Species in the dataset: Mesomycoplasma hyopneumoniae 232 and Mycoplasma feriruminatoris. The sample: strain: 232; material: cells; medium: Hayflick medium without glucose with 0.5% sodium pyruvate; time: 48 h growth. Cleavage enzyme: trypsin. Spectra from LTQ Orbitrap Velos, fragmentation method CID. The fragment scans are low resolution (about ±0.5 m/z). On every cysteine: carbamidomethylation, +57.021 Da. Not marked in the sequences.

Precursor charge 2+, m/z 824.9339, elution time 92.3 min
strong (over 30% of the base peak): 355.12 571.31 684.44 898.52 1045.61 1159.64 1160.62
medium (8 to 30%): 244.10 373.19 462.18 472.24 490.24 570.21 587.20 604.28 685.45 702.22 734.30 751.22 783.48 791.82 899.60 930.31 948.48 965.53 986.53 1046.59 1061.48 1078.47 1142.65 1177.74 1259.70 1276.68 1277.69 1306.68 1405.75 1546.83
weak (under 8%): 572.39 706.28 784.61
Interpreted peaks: 244.10 (y2 +PK); 373.19 (y3 +E); 571.31 (y5 +VV); 684.44 (y6 +I); 783.48 (y7 +V); 898.52 (y8 +D); 1045.61 (y9 +F); 1159.64 (y10 +N); 1306.68 (y11 +F); 490.24 (b4); 604.28 (b5 +N); 751.22 (b6 +F); 965.53 (b8 +DV); 1078.47 (b9 +I); 1276.68 (b11 +VV); 1405.75 (b12 +E); 355.12 (y3-H2O); 1142.65 (y10-NH3); 587.20 (b5-NH3); 734.30 (b6-NH3); 948.48 (b8-NH3); 1061.48 (b9-NH3); 1259.70 (b11-NH3); 462.18 (a4); 472.24 (y4 or b4-H2O); 572.39 (y5 iso1); 685.45 (y6 iso1); 784.61 (y7 iso1); 899.60 (y8 iso1); 1046.59 (y9 iso1); 1160.62 (y10 iso1); 1277.69 (b11 iso1)
Possible peptides:
1) IDNFNFDVIVVEPK (99%)
Elemental formula: C77H117N17O23; Precursor mass error: +1.5 ppm; Protein: Large ribosomal subunit protein uL1 (rplA, Q600J7); Neutral mass: 1647.853 Da